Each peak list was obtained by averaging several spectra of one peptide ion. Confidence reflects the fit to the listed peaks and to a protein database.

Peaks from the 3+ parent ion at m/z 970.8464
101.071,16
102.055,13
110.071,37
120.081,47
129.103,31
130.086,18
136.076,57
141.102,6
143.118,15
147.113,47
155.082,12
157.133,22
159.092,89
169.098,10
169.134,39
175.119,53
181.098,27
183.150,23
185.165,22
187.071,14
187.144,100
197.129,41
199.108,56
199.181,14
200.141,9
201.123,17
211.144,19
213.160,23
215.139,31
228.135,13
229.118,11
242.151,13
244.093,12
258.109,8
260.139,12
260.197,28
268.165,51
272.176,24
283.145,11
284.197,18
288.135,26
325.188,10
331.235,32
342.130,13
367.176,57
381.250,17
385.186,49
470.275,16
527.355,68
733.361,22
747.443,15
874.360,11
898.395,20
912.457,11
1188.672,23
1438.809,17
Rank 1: TLPTWIASDSTEAVHIAEQIGYPVALK
ID confidence: 90%
Mods: none
Elemental formula: C133H208N32O41
Monoisotopic mass: 2909.5175 Da
Share of listed intensity explained: 69%
Protein: Peptidyl-lysine N-acetyltransferase PatZ (patZ, P76594)
Residues: 497-523
Taxon: Escherichia coli
Residues whose order the peaks leave open: T1-L2, P3-V14, H15-I16, A17-I20, G21-Y22, P23-V24
Interpreted peaks: 101.071: imm(Q) | 102.055: imm(E) | 110.071: imm(H) | 129.103: y1-H2O | 130.086: y1-NH3 | 136.076: imm(Y) | 147.113: y1 | 159.092: imm(W) | 181.098: int(PT-H2O) | 183.150: int(LP-CO) | 187.144: a2 | 197.129: b2-H2O | 199.108: int(PT) | 211.144: int(LP) | 215.139: b2 | 242.151: int(QI) | 258.109: int(EQ) | 260.139: int(TW-CO) | 260.197: y2 | 268.165: int(PVA) | 284.197: a3 | 288.135: int(TW) | 331.235: y3 | 367.176: int(PTW-H2O) | 381.250: int(PVAL) | 385.186: int(PTW) | 527.355: y5 | 747.443: y7 | 1188.672: y11 | 1438.809: y13

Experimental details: organism=Escherichia coli. Fragmentation was carried out by HCD.